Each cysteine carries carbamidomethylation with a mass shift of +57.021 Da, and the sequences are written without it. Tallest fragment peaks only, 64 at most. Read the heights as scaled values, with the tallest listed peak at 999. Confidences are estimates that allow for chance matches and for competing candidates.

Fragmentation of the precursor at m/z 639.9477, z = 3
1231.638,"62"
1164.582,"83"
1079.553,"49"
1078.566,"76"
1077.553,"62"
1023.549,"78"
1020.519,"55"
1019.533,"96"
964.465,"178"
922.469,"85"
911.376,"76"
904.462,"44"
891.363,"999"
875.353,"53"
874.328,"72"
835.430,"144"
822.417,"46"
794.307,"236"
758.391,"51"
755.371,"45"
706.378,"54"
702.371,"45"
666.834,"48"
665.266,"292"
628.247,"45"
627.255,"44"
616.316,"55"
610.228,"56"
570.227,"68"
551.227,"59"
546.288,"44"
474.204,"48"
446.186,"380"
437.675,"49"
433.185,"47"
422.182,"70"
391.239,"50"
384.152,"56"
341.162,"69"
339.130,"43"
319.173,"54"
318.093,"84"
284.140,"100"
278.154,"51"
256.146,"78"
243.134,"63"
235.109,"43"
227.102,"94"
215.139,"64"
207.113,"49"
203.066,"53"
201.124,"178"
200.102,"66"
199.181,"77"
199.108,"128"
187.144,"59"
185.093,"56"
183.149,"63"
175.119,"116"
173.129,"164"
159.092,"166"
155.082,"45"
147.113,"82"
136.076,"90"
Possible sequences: {"ETGNWGPWVPENECSR": 0.90}
Bond coverage: 6 of 15
Neutral mass: 1916.821 Da
Annotation: y1 175.119; y3 422.182; y4 551.227; y5 665.266; y6 794.307; y7 891.363; y7++ 446.186; y7-NH3 874.328; y7-NH3++ 437.675; b4-H2O 384.152; b5-H2O 570.227; b6-H2O 627.255; b6-NH3 628.247; b8-NH3 911.376; internal-GP 155.082; internal-PE-CO 199.108; internal-PE 227.102; internal-PW-CO 256.146; internal-PW 284.140; internal-WGP 341.162; imm. W 159.092

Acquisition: The digestion used trypsin. The peptide ions were fragmented by HCD.